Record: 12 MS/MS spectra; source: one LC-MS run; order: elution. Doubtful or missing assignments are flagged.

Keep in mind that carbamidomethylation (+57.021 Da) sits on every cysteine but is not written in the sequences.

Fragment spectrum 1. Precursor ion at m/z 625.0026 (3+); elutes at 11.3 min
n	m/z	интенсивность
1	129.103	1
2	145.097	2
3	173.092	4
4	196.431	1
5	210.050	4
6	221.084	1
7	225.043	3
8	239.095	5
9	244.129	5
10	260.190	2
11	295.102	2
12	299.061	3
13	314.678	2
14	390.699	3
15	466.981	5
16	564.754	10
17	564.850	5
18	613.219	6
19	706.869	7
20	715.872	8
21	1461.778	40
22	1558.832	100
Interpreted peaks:
mz,ion
1461.778,y14
1558.832,y15 +P
173.092,b2 +TA
244.129,b3 +A
129.103,y1-H2O
145.097,a2
Sequences that fit:
1. TAAAPPSTSAPRPIHAAEK, tentative, 60%

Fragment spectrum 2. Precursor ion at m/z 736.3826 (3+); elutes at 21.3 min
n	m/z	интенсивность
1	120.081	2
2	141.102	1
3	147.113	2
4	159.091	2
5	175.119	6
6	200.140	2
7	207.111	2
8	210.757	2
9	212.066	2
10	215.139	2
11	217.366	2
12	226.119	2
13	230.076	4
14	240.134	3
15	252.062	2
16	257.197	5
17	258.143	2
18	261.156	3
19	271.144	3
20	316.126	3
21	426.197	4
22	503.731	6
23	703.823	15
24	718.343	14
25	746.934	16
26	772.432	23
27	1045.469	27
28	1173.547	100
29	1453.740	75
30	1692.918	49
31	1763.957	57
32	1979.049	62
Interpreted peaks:
mz,ion
175.119,y1 +R
772.432,y7
1692.918,y16
1763.957,y17 +A
1979.049,y20 +GGT
212.066,b2-NH3
Sequences that fit:
1. NNGGTANSPRPNALANSPVSLR, tentative, 60%

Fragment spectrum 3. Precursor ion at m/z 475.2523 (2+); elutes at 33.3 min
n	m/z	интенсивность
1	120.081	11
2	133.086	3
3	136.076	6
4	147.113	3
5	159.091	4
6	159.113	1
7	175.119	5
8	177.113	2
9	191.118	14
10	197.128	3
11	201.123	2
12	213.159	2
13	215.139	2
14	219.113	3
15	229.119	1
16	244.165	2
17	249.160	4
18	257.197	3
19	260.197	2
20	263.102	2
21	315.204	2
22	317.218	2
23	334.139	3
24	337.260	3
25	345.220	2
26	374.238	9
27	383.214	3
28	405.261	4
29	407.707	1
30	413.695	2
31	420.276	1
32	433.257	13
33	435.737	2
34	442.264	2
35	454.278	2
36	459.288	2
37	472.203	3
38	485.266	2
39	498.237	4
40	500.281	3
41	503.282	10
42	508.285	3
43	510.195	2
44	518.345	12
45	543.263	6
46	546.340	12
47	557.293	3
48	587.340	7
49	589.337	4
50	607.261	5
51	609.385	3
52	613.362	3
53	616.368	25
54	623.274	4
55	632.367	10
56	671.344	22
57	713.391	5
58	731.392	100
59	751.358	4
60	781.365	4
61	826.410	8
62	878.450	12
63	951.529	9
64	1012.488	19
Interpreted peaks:
mz,ion
147.113,y1 +K
260.197,y2 +L
317.218,y3 +G
374.238,y4 +G
503.282,y5 +E
616.368,y6 +L
731.392,y7 +D
219.113,b2 +AF
334.139,b3 +D
485.266,y5-H2O
191.118,a2
201.123,internal-DL-CO
229.119,internal-DL
263.102,internal-FD
120.081,immonium F
Sequences that fit:
1. AFDLEGGLK, confident, 99%

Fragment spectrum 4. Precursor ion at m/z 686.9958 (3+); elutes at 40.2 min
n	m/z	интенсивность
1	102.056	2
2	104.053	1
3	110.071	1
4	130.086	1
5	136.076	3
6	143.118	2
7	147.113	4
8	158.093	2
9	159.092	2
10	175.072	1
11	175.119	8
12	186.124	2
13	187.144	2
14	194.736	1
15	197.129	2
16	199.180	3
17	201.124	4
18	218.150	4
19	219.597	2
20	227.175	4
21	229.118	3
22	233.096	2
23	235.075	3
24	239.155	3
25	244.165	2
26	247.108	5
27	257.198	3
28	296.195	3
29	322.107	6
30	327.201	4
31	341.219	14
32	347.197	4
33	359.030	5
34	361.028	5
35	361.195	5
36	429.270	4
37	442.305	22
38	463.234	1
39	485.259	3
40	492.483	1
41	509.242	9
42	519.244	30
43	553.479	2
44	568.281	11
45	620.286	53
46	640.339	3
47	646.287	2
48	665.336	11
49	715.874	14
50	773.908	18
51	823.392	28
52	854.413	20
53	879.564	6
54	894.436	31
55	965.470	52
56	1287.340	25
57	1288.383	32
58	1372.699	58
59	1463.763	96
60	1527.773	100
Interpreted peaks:
mz,ion
147.113,y1 +K
218.150,y2 +A
347.197,y3 +E
519.244,y5 +GD
620.286,y6 +T
823.392,b8
894.436,b9 +A
965.470,b10 +A
130.086,y1-NH3
201.124,y2-NH3
102.056,immonium E
104.053,immonium M
110.071,immonium H
Sequences that fit:
1. GGLSEEHLAAMTEITGDEAK, fairly confident, 90%

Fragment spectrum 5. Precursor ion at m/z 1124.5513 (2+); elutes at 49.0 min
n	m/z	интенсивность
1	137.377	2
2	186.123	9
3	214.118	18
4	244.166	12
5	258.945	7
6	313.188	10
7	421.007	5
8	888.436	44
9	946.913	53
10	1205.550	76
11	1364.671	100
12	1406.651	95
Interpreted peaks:
mz,ion
244.166,y2 +PK
888.436,y9
214.118,b2 +NV
313.188,b3 +V
186.123,a2
Sequences that fit:
1. NVVESTLTSLNSDGEAATSQPK, tentative, 60%

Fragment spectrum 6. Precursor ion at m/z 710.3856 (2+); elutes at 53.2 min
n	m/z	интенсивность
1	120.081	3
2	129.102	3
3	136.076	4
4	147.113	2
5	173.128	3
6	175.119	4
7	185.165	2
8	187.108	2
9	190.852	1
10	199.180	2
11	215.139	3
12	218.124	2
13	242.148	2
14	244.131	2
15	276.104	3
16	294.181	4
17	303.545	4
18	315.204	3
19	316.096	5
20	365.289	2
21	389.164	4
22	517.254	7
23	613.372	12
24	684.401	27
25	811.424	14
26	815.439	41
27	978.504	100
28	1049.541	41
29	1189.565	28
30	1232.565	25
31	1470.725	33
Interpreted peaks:
mz,ion
175.119,y1 +R
613.372,y5
684.401,y6 +A
815.439,y7 +M
978.504,y8 +Y
1049.541,y9 +A
129.102,a2
215.139,internal-TL
136.076,immonium Y
Sequences that fit:
1. VGTLAYMAPEVIR, confident, 99%

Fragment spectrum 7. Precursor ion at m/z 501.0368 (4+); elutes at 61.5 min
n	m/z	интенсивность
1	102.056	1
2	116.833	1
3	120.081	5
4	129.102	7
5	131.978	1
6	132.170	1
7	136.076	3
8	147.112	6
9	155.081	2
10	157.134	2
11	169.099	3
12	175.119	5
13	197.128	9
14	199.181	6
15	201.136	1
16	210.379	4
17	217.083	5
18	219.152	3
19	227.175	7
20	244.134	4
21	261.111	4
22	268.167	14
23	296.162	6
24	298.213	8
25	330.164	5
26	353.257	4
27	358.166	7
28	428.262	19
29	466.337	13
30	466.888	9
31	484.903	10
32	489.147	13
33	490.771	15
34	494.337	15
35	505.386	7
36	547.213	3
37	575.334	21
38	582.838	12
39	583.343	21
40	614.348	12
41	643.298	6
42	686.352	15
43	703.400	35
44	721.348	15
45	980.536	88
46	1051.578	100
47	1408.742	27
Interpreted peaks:
mz,ion
147.112,y1 +K
980.536,y8
490.771,y8^2
1051.578,y9 +A
582.838,y10^2 +I
1408.742,y12 +DE
227.175,b2 +II
298.213,b3 +A
494.337,b5 +PV
129.102,y1-H2O
199.181,a2
466.337,a5
169.099,internal-AP
197.128,internal-PV
268.167,internal-APV
102.056,immonium E
136.076,immonium Y
Sequences that fit:
1. IIAPVVDEIAGEYKDKLK, fairly confident, 90%

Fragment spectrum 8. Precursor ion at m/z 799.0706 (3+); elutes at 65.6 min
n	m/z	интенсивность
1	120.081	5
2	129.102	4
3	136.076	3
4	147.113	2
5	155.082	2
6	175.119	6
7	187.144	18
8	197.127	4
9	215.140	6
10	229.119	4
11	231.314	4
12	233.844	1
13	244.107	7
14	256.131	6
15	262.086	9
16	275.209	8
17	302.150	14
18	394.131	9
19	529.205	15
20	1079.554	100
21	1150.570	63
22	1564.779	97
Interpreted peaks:
mz,ion
147.113,y1 +K
275.209,y2 +K
1079.554,y10
1150.570,y11 +A
1564.779,y15
215.140,b2 +TI
129.102,y1-H2O
197.127,b2-H2O
187.144,a2
155.082,internal-PG
229.119,internal-ID
262.086,internal-TC
302.150,internal-PGF
120.081,immonium F
Sequences that fit:
1. TITCNAVAPGFIASDMTAAIDKK, fairly confident, 90%

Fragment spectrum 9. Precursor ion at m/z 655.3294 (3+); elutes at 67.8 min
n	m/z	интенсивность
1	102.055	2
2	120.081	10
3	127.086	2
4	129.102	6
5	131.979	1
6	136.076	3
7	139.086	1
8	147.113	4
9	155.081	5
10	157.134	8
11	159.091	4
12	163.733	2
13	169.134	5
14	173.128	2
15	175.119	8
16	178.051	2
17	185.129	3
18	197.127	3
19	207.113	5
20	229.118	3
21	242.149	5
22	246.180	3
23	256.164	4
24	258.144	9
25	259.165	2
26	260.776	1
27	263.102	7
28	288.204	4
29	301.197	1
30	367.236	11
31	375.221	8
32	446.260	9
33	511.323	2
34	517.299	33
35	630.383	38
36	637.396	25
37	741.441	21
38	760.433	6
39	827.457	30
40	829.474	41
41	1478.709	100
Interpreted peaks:
mz,ion
147.113,y1 +K
375.221,y3 +VE
446.260,y4 +A
517.299,y5 +A
630.383,y6 +L
829.474,y8 +AQ
263.102,b2 +FD
129.102,y1-H2O
258.144,y2-H2O
242.149,internal-AAV
256.164,internal-LAA
102.055,immonium E
120.081,immonium F
Sequences that fit:
1. FDFSNAGPVEAAQLAAVEK, fairly confident, 90%

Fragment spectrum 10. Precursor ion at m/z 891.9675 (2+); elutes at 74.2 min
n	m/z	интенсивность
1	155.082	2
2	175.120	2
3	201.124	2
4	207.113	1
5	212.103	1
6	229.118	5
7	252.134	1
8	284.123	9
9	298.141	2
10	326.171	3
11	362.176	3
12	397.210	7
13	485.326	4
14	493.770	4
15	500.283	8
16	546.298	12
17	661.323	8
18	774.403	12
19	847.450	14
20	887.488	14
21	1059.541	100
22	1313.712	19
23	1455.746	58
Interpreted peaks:
mz,ion
175.120,y1 +R
500.283,y4 +PLD
1059.541,y9
1455.746,y13
229.118,b2 +VE
201.124,a2
155.082,internal-PG
284.123,internal-PGE
326.171,internal-EVP
397.210,internal-PGEL
Sequences that fit:
1. VEVPGELPDLAYPLDR, fairly confident, 90%

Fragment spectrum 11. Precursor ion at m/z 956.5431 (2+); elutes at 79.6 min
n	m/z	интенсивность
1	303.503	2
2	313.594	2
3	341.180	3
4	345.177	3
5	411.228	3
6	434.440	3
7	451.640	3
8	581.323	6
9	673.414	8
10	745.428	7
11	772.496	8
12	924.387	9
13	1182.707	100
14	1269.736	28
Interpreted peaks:
mz,ion
673.414,y7
772.496,y8 +V
1182.707,y12
1269.736,y13 +S
345.177,b4
Sequences that fit:
1. STVGLNASPVVDVALATAVK, fairly confident, 90%

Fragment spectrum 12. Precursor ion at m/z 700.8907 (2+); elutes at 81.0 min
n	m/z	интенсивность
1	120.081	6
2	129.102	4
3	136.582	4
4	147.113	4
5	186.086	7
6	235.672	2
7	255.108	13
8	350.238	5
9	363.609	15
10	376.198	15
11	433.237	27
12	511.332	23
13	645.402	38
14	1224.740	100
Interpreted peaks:
mz,ion
147.113,y1 +K
433.237,y5
645.402,y7 +LV
186.086,b2 +AN
129.102,y1-H2O
255.108,b3-H2O
Sequences that fit:
1. ANSLLQELVASAGK, fairly confident, 90%

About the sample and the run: The sample analysed here came from Chlamydomonas reinhardtii. Cells disrupted with glass beads; membrane-enriched pellet solubilized in SDS/Laemmli, stacked in NuPAGE gel, in-gel trypsin digestion; nanoLC-MS/MS on a C18 column with 120-min gradient, Q Exactive HF, label-free. Sample details: material: cells, membrane-enriched pellet; treatment: control (UV-B blocked); time: 16 h; medium: High Salt Medium. The digesting enzyme was trypsin. Measured on Q Exactive HF.